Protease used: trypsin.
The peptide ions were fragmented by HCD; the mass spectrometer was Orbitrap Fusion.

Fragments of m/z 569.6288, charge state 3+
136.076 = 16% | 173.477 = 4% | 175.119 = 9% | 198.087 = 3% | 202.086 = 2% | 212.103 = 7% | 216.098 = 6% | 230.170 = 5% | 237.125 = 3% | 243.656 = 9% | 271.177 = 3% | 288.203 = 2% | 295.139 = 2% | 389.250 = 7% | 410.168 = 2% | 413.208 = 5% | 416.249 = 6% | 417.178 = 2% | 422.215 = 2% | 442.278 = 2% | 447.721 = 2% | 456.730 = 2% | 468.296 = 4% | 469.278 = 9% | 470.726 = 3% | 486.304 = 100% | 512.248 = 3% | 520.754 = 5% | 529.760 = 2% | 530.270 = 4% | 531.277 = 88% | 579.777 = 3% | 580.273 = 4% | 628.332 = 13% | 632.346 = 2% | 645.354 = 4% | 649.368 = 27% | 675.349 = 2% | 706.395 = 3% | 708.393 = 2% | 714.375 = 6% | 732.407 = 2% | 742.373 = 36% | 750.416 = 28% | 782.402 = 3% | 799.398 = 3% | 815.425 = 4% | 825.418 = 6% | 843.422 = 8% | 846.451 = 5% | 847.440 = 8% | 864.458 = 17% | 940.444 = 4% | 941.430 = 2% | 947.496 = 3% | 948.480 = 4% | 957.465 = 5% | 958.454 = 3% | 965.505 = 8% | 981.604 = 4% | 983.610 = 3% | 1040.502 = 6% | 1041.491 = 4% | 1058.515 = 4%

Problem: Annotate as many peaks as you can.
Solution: 175.12 y1; 288.20 y2; 389.25 y3; 486.30 y4; 243.66 y4(2+); 649.37 y5; 750.42 y6; 864.46 y7; 965.51 y8; 416.25 b1; 531.28 b2; 628.33 b3; 742.37 b4; 843.42 b5; 957.47 b6; 1058.52 b7; 271.18 y2-NH3; 468.30 y4-H2O; 469.28 y4-NH3; 632.35 y5-NH3; 732.41 y6-H2O; 846.45 y7-H2O; 847.44 y7-NH3; 947.50 y8-H2O; 948.48 y8-NH3; 825.42 b5-H2O; 940.44 b6-NH3; 1040.50 b7-H2O; 1041.49 b7-NH3; 714.38 a4; 815.43 a5; 198.09 internal NT-H2O; 212.10 internal PN; 216.10 internal NT; 136.08 immonium Y; 230.17 cleaved tag

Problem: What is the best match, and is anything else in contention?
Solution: [TMT6plex]-WDPNTNTYPTLR
Probability correct: 99%
Also possible: none close